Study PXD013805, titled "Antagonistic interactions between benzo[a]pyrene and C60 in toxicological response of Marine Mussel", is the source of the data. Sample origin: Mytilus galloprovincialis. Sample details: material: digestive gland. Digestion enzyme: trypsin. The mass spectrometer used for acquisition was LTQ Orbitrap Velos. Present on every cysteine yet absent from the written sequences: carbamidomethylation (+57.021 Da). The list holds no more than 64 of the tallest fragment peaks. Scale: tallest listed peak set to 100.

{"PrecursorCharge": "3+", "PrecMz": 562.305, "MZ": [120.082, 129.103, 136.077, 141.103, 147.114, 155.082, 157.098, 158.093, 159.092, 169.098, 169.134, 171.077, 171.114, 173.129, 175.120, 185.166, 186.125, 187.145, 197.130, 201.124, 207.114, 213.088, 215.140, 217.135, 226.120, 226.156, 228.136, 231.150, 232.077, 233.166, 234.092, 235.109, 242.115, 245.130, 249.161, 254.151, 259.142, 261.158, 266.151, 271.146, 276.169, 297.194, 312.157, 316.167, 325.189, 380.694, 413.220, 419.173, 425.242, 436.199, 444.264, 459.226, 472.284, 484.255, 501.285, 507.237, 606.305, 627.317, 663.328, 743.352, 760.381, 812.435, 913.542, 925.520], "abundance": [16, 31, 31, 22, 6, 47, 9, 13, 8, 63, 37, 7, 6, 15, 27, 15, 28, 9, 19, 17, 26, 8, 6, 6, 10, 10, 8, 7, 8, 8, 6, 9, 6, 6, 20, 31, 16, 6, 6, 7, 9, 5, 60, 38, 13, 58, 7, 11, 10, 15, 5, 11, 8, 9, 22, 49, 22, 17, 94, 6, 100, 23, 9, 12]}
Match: GKPAFPVDLPGVACTR
ID confidence: near certain
Theoretical neutral mass: 1683.8767 Da
Explained intensity: 79%
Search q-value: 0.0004
From protein: Betaine-homocysteine S-methyltransferase (MGAL_10B009221, A0A8B6DUV6)
Location: 257-272
Species: Mytilus galloprovincialis
Precursor neutral mass: 1683.893 Da
Ions assigned: 120.08 -> immonium F, 129.10 -> internal GV-CO, 155.08 -> internal PG, 157.10 -> internal GV, 158.09 -> y1-NH3, 169.10 -> b2-NH3, 169.13 -> internal PV-CO, 171.11 -> internal VA, 175.12 -> y1, 186.13 -> b2, 197.13 -> internal PV, 217.14 -> internal FP-CO, 226.16 -> internal KP, 228.14 -> internal GVA, 232.08 -> internal AC, 245.13 -> internal FP, 254.15 -> internal PGV, 259.14 -> y2-NH3, 266.15 -> b3-NH3, 276.17 -> y2, 297.19 -> internal KPA, 312.16 -> internal PVD, 316.17 -> internal PAF, 325.19 -> internal PGVA, 380.69 -> y7²⁺, 413.22 -> internal PAFP, 419.17 -> y3-NH3, 425.24 -> internal PVDL, 436.20 -> y3, 444.26 -> internal KPAF, 459.23 -> internal FPVD, 484.26 -> b5-NH3, 501.29 -> b5, 507.24 -> y4, 606.31 -> y5, 627.32 -> internal PAFPVD, 663.33 -> y6, 743.35 -> y7-NH3, 760.38 -> y7, 812.44 -> b8, 925.52 -> b9